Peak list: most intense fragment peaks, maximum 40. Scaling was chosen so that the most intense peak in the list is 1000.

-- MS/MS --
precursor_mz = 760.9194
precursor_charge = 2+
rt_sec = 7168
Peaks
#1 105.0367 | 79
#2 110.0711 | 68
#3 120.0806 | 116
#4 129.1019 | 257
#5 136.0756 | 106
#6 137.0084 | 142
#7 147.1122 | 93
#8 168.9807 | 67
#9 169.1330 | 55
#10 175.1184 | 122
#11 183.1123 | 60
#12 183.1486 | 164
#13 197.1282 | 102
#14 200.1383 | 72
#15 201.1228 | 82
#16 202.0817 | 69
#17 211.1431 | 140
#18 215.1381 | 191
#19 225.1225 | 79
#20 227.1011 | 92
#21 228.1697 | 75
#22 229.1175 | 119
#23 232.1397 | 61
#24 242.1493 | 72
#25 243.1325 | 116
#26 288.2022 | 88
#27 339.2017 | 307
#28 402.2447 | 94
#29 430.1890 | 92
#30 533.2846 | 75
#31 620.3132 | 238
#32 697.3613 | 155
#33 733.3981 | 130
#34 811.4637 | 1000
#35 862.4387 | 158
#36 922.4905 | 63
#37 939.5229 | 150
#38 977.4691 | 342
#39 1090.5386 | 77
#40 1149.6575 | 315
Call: ELEPLQPSPLELR
P(correct): 99%
Alternatives: none
Mods: none
Elemental formula: C68H113N17O22
Monoisotopic mass: 1519.8246 Da
Error: -0.2 ppm
Backbone bonds with an ion: 6 of 12
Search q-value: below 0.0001
Protein match: Adhesion G protein-coupled receptor B1 (ADGRB1, F7GRY4)
Organism: Macaca mulatta
Ions assigned: 175.1184 y1, 215.1381 a2, 225.1225 b2-H2O, 243.1325 b2, 288.2022 y2, 339.2017 PLQ internal, 811.4637 y7, 922.4905 y8-NH3, 939.5229 y8, 1149.6575 y10

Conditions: Organisms in this study: Macaca mulatta and Rattus norvegicus. Digested with trypsin. Instrument: Q Exactive.